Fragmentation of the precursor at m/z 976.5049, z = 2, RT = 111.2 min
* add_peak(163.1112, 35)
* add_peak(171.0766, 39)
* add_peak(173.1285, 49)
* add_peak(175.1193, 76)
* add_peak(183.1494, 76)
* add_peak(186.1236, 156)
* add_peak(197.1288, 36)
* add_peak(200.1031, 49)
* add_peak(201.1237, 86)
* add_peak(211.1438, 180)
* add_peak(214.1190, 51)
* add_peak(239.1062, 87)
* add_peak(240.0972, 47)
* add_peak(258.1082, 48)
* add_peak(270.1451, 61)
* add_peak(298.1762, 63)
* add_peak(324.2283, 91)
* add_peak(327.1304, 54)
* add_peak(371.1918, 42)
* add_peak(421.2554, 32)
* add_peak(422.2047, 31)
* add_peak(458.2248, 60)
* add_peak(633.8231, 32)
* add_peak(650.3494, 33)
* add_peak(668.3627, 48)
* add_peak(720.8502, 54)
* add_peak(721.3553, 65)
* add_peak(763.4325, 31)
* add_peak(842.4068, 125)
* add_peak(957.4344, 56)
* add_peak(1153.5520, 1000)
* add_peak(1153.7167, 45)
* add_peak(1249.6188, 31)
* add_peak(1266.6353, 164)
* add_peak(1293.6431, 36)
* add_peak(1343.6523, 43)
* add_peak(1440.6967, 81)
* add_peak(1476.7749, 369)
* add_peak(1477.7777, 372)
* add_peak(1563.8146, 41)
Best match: LSSTSPLLPVDYEEFVR (confidence 99%)
Modifications: none | Molecular formula: C89H138N20O29 | Error: +0.7 ppm | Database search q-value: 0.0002 | Organism: Homo sapiens | Neutral mass: 1950.995 Da | Specificity: one end was not made by the enzyme | Order not shown by the fragments: L1-S2, S3-T4, P6-L7, P9-V10, Y12-E14, F15-V16
Peak labels: a2 173.1285 | y1 175.1193 | internal PL-28 183.1494 | internal PV 197.1288 | b2 201.1237 | internal PL 211.1438 | b3-18 270.1451 | internal SPL 298.1762 | internal PLL 324.2283 | b4-18 371.1918 | y3 421.2554 | b5-18 458.2248 | y10^2+ 633.8231 | b7-18 668.3627 | y6 842.4068 | y7 957.4344 | y9 1153.5520 | y10-17 1249.6188 | y10 1266.6353 | y12 1476.7749 | y12 iso1 1477.7777 | y13 1563.8146

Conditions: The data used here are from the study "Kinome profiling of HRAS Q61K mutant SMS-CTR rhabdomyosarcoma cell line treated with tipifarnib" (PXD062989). Material from Homo sapiens was analysed. Study of adaptive kinome responses to the farnesyltransferase inhibitor tipifarnib in an HRAS Q61K mutant fusion-negative rhabdomyosarcoma cell line. Cells were exposed to 100 nM tipifarnib for 24 or 48 hours, and active kinases were captured by multiplexed kinase inhibitor beads for LC-MS profiling. For digestion, trypsin was used. MS instrument: Q Exactive HF | fragmentation: HCD.